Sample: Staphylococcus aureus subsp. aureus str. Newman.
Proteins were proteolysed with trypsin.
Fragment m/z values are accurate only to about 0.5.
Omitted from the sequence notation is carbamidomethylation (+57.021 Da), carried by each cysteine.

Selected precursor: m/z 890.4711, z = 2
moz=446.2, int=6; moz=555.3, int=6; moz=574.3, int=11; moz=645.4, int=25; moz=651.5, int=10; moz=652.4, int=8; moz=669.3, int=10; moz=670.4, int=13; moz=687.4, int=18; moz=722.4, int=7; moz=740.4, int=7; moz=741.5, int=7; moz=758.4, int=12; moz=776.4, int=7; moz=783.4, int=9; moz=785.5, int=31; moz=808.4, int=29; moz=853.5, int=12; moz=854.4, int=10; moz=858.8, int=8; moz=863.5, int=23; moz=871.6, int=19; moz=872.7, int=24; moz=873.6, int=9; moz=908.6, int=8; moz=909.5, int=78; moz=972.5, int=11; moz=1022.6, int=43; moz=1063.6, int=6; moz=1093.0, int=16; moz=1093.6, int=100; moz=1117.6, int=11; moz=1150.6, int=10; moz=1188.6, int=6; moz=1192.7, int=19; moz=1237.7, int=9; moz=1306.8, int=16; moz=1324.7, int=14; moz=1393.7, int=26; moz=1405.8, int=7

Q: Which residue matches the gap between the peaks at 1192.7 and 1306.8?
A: The gap amounts to 114.1; the matching residue is asparagine (N) at residue mass 114.0.

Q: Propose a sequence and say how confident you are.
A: STVVSNVAITYAQAGYK[Label:13C(6)15N(2)] (0.99)

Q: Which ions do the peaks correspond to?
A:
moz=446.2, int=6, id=none; moz=555.3, int=6, id=none; moz=574.3, int=11, id=y5; moz=645.4, int=25, id=y6; moz=651.5, int=10, id=none; moz=652.4, int=8, id=none; moz=669.3, int=10, id=b7-H2O; moz=670.4, int=13, id=b7-NH3; moz=687.4, int=18, id=b7; moz=722.4, int=7, id=none; moz=740.4, int=7, id=b8-H2O; moz=741.5, int=7, id=b8-NH3; moz=758.4, int=12, id=b8; moz=776.4, int=7, id=none; moz=783.4, int=9, id=none; moz=785.5, int=31, id=none; moz=808.4, int=29, id=y7; moz=853.5, int=12, id=b9-H2O; moz=854.4, int=10, id=none; moz=858.8, int=8, id=none; moz=863.5, int=23, id=none; moz=871.6, int=19, id=b9; moz=872.7, int=24, id=none; moz=873.6, int=9, id=none; moz=908.6, int=8, id=none; moz=909.5, int=78, id=y8; moz=972.5, int=11, id=b10; moz=1022.6, int=43, id=y9; moz=1063.6, int=6, id=none; moz=1093.0, int=16, id=none; moz=1093.6, int=100, id=y10; moz=1117.6, int=11, id=b11-H2O; moz=1150.6, int=10, id=none; moz=1188.6, int=6, id=b12-H2O; moz=1192.7, int=19, id=y11; moz=1237.7, int=9, id=none; moz=1306.8, int=16, id=y12; moz=1324.7, int=14, id=none; moz=1393.7, int=26, id=y13; moz=1405.8, int=7, id=b14

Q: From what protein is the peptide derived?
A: non-specific protein-tyrosine kinase (capB, A0A0H3K5M2), residues 59 to 75.